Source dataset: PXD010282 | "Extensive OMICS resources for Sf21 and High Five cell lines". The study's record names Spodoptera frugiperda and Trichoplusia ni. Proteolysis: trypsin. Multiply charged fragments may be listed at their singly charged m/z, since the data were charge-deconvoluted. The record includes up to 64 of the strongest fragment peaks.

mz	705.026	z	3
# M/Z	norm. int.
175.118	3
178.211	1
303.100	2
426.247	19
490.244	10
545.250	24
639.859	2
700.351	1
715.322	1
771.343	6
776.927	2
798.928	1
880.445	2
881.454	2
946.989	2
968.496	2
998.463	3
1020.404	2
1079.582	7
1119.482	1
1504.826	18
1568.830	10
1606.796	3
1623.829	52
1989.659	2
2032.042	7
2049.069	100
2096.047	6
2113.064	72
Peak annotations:
parent+	2113.064
b14+	1623.829
b5+	545.250
y4-CH4SO+	426.247
y13-CH4SO+	1504.826
y4+	490.244
y13+	1568.830
b7+	771.343
b9+	998.463
b14-NH3+	1606.796
y1+	175.118
Sequence: RAMADPEVQQILRDPAM[Oxidation]R - 90%
Calculated monoisotopic mass: 2112.0568 Da | Share of listed intensity explained: 60% | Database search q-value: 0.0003